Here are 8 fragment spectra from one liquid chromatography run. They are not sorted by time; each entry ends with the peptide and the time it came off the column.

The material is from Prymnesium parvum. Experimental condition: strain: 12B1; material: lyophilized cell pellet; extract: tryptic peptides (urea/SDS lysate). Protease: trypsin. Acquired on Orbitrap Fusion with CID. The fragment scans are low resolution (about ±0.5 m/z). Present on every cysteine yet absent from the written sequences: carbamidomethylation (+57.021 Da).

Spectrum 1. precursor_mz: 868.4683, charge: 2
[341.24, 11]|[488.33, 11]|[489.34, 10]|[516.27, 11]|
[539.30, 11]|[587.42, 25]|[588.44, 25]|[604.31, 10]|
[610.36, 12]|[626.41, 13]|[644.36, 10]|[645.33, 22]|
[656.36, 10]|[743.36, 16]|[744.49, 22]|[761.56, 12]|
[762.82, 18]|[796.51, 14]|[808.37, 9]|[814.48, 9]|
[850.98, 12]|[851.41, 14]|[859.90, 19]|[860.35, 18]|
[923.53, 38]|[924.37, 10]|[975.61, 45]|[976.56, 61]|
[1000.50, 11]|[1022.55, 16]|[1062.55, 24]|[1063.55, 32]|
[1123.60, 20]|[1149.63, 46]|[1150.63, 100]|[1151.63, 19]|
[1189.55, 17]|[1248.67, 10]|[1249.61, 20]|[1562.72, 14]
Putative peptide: IVQFVSSPQAYELVR (prob. 0.99)
Peaks accounted for:
341.24  b3
488.33  b4
516.27  y4
587.42  b5
656.36  b6-H2O
743.36  b7-H2O
744.49  b7-NH3
761.56  b7
975.61  y8
1062.55  y9
1149.63  y10
1248.67  y11
tR = 95.1 min

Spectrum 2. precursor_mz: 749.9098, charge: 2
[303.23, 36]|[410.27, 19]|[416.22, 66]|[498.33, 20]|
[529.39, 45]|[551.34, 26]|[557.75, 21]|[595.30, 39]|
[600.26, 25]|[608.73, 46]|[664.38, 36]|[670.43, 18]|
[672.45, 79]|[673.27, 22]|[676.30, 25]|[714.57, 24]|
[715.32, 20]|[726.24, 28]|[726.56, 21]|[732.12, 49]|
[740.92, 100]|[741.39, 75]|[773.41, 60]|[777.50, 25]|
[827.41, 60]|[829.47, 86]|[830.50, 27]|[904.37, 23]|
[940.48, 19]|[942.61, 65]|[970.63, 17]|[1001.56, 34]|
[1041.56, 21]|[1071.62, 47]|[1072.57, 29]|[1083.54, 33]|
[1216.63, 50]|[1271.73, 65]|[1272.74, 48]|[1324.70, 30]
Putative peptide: VQSLELDNALLQR (prob. 0.99)
Peaks accounted for:
303.23  y2
410.27  b4-H2O
416.22  y3
529.39  y4
600.26  y5
670.43  b6
714.57  y6
740.92  prec-H2O(2+)
829.47  y7
830.50  y7 isotope
942.61  y8
970.63  b9
1071.62  y9
1072.57  y9 isotope
1083.54  b10
1271.73  y11
1272.74  y11 isotope
1324.70  b12
tR = 88.7 min

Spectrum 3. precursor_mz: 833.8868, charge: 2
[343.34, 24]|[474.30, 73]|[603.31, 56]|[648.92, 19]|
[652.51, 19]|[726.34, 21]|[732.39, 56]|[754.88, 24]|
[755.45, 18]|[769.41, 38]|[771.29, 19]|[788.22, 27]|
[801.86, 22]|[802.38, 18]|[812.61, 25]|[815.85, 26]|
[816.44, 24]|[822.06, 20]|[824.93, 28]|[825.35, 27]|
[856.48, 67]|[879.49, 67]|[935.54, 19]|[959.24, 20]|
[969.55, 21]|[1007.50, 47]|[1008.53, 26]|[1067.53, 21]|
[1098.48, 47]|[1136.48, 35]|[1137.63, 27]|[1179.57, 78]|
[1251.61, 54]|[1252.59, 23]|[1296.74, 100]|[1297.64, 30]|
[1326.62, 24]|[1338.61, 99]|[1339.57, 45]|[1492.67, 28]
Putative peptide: SAGLSDEQFEEWIR (prob. 0.99)
Peaks accounted for:
474.30  y3
603.31  y4
726.34  y11(2+)
732.39  y5
754.88  y12(2+)
771.29  b8-NH3
788.22  b8
824.93  prec-H2O(2+)
879.49  y6
935.54  b9
1007.50  y7
1008.53  y7 isotope
1136.48  y8
1137.63  y8 isotope
1251.61  y9
1252.59  y9 isotope
1338.61  y10
1339.57  y10 isotope
1492.67  b13
tR = 103.2 min

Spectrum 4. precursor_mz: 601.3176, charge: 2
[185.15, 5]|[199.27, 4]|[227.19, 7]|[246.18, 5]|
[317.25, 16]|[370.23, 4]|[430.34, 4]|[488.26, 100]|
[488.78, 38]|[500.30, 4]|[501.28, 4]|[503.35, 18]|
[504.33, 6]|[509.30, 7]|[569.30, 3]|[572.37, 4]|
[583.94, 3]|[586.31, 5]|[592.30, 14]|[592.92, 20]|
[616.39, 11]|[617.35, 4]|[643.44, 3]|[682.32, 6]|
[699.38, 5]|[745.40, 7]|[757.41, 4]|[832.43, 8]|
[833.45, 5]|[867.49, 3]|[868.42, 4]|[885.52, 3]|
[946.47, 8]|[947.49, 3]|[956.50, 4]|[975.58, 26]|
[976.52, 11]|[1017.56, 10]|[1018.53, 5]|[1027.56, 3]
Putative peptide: LAANSEIWAAR (prob. 0.99)
Peaks accounted for:
185.15  b2
246.18  y2
317.25  y3
370.23  b4
503.35  y4
504.33  y4 isotope
509.30  y9(2+)
569.30  b6-NH3
586.31  b6
592.30  prec-H2O(2+)
616.39  y5
617.35  y5 isotope
682.32  b7-NH3
699.38  b7
745.40  y6
832.43  y7
833.45  y7 isotope
867.49  b8-H2O
868.42  b8-NH3
885.52  b8
946.47  y8
947.49  y8 isotope
956.50  b9
1017.56  y9
1018.53  y9 isotope
1027.56  b10
tR = 68.4 min

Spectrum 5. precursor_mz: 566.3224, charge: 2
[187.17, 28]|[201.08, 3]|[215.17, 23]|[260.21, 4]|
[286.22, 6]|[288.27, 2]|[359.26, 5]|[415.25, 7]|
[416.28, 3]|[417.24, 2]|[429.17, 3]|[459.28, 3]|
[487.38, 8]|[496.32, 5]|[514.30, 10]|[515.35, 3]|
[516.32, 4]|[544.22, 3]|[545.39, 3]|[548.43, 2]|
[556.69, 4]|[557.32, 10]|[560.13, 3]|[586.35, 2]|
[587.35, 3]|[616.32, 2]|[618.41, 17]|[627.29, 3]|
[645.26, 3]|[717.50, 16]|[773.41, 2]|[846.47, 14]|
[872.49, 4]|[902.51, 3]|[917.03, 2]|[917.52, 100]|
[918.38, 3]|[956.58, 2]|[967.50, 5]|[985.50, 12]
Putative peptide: TIAEVMQVLK (prob. 0.99)
Peaks accounted for:
187.17  a2
215.17  b2
260.21  y2
286.22  b3
359.26  y3
415.25  b4
459.28  y8(2+)
487.38  y4
496.32  b5-H2O
514.30  b5
515.35  b5 isotope
557.32  prec-H2O(2+)
618.41  y5
627.29  b6-H2O
645.26  b6
717.50  y6
773.41  b7
846.47  y7
872.49  b8
917.52  y8
918.38  y8 isotope
967.50  b9-H2O
985.50  b9
tR = 92.2 min

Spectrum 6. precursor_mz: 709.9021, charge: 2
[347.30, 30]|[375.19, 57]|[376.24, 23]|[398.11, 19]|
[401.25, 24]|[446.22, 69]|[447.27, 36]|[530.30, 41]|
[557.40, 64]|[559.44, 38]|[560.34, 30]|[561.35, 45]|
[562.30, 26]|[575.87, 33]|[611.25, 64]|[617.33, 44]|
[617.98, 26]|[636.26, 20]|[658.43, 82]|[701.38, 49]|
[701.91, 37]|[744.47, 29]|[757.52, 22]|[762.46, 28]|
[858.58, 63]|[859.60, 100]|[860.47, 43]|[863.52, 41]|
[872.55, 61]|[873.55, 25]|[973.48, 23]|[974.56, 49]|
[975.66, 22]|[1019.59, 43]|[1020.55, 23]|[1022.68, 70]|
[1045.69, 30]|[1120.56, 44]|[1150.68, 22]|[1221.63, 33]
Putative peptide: VVAQYGELLASLR (prob. 0.99)
Peaks accounted for:
375.19  y3
398.11  b4
401.25  y7(2+)
446.22  y4
559.44  y5
561.35  b5
611.25  y11(2+)
858.58  y8
973.48  b9
tR = 103.4 min

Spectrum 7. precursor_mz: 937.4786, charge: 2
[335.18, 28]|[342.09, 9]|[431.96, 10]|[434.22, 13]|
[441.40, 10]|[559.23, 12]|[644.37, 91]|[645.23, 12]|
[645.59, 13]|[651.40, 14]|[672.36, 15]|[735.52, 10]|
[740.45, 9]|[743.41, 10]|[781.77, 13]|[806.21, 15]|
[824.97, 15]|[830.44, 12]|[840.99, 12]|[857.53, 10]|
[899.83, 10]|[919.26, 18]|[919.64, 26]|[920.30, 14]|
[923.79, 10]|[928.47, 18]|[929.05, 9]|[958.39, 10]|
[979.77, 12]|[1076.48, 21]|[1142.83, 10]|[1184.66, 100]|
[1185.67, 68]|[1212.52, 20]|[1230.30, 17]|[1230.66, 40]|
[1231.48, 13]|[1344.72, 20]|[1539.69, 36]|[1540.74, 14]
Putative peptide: LLSESCPETNVPLVSTK (prob. 0.99)
Peaks accounted for:
335.18  y3
434.22  y4
644.37  y6
645.23  y6 isotope
672.36  b6-H2O
743.41  y7
857.53  y8
928.47  prec-H2O(2+)
958.39  y9
1184.66  y11
1185.67  y11 isotope
1212.52  b11-H2O
1230.66  b11
1231.48  b11 isotope
1344.72  y12
1539.69  b14
1540.74  b14 isotope
tR = 78.4 min

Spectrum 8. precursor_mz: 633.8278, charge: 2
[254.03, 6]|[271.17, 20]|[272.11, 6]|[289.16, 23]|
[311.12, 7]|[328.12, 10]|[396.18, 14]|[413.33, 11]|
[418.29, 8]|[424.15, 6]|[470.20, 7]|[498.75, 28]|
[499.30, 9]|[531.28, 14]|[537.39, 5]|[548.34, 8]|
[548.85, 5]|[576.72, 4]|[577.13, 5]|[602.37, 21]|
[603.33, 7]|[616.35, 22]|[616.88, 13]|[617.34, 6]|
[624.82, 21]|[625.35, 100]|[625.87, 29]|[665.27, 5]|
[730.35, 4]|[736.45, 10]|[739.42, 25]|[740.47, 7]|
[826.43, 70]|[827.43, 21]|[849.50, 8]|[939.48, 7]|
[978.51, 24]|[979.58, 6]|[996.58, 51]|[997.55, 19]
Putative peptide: NGVGISHALENR (prob. 0.99)
Peaks accounted for:
254.03  b3-NH3
271.17  b3
289.16  y2
311.12  b4-NH3
328.12  b4
413.33  a5
418.29  y3
424.15  b5-NH3
470.20  y8(2+)
498.75  y9(2+)
531.28  y4
548.34  y10(2+)
577.13  y11(2+)
602.37  y5
603.33  y5 isotope
624.82  prec-H2O(2+)
665.27  b7
736.45  b8
739.42  y6
740.47  y6 isotope
826.43  y7
827.43  y7 isotope
849.50  b9
939.48  y8
978.51  b10
996.58  y9
997.55  y9 isotope
tR = 39.5 min